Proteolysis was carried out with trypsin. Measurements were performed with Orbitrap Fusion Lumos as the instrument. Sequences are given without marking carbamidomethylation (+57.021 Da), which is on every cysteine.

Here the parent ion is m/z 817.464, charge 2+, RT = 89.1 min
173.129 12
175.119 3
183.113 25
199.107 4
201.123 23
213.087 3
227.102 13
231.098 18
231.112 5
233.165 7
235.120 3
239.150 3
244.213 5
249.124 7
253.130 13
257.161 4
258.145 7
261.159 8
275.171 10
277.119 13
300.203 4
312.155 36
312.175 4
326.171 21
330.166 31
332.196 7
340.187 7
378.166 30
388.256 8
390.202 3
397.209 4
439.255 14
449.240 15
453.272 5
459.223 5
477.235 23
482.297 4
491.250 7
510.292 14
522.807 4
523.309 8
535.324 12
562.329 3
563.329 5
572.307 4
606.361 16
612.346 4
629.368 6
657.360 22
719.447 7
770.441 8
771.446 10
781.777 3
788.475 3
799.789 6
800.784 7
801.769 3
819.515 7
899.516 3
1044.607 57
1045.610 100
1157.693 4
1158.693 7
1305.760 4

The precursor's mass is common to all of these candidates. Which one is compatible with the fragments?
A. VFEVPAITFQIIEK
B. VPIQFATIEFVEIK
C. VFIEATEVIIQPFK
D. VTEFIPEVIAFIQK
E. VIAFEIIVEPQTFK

The peptide is VTEFIPEVIAFIQK (D). How many b and y ions match? 1 for A, 1 for B, 0 for C, 11 for D and 0 for E.

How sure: near certain
Fragment matches: 173.129 [a2] | 183.113 [b2-H2O] | 201.123 [b2] | 257.161 [y2-H2O] | 258.145 [y2-NH3] | 275.171 [y2] | 312.155 [b3-H2O] | 326.171 [PEV internal] | 330.166 [b3] | 332.196 [IAF internal] | 340.187 [IPE internal] | 378.166 [TEF internal] | 388.256 [y3] | 390.202 [EFI internal] | 439.255 [IPEV internal] | 449.240 [a4] | 459.223 [b4-H2O] | 477.235 [b4] | 491.250 [TEFI internal] | 510.292 [PEVIA internal] | 522.807 [y9^2] | 535.324 [y4] | 572.307 [b5-H2O] | 606.361 [y5] | 657.360 [PEVIAF internal] | 719.447 [y6] | 1044.607 [y9] | 1157.693 [y10]